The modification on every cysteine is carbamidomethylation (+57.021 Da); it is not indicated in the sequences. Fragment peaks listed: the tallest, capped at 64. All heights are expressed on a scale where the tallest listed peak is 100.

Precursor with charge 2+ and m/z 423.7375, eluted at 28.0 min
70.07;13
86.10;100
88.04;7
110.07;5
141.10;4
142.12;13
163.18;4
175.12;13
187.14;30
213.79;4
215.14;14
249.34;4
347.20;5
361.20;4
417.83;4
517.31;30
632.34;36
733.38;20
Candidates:
* ITDGLTAR [0.99]
Modifications: none
Theoretical neutral mass: 845.4607 Da
Mass error: -0.3 ppm
Explained intensity: 82%
Cleavages seen: 5 of 7
Peak annotations: 86.10 is imm L/I | 88.04 is imm D | 175.12 is y1 | 187.14 is a2 | 215.14 is b2 | 347.20 is y3 | 517.31 is y5 | 632.34 is y6 | 733.38 is y7

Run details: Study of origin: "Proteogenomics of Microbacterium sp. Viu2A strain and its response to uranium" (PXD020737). The sample was obtained from Microbacterium sp. Conditions of this sample: strain: Viu2A. The protease here was trypsin. Tandem mass spectra were obtained on Q Exactive HF.